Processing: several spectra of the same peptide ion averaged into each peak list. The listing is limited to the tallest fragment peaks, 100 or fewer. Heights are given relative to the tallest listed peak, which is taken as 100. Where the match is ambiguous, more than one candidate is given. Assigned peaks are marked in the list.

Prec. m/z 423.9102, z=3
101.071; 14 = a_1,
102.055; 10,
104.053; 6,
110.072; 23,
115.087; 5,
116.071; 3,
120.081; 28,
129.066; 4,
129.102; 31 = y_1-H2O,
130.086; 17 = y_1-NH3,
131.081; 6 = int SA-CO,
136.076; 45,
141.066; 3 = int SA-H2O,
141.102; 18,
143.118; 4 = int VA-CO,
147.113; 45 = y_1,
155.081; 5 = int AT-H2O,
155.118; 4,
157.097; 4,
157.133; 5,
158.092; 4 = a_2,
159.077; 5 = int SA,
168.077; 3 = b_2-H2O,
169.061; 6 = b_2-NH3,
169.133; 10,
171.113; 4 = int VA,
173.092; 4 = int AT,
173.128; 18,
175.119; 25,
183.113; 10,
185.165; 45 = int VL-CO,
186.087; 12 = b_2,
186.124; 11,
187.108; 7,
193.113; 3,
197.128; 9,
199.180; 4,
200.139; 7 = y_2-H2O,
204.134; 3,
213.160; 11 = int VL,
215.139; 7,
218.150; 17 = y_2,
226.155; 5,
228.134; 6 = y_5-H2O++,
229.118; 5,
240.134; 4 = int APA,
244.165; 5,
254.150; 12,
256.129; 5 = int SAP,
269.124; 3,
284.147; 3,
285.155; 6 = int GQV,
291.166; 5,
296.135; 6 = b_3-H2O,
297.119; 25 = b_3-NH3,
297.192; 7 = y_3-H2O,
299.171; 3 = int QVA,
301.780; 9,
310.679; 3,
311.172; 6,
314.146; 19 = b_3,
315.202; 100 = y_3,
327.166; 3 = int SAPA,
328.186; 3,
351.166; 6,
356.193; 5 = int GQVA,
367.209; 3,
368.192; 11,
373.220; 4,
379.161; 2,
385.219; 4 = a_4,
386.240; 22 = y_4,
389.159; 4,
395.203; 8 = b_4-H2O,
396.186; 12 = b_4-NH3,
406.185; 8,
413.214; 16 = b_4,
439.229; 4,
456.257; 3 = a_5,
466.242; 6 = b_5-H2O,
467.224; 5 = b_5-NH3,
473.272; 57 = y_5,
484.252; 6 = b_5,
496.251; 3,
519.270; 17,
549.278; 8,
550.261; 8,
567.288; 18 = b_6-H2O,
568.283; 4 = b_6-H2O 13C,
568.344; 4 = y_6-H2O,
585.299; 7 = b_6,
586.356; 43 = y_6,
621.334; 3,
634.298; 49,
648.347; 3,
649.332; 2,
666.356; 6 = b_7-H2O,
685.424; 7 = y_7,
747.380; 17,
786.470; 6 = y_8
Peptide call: QGQVATVLSAPAK [secure]
Mods: none
Intensity explained: 59%
Organism: Escherichia coli

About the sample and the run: Species: Escherichia coli. Acquired with HCD fragmentation.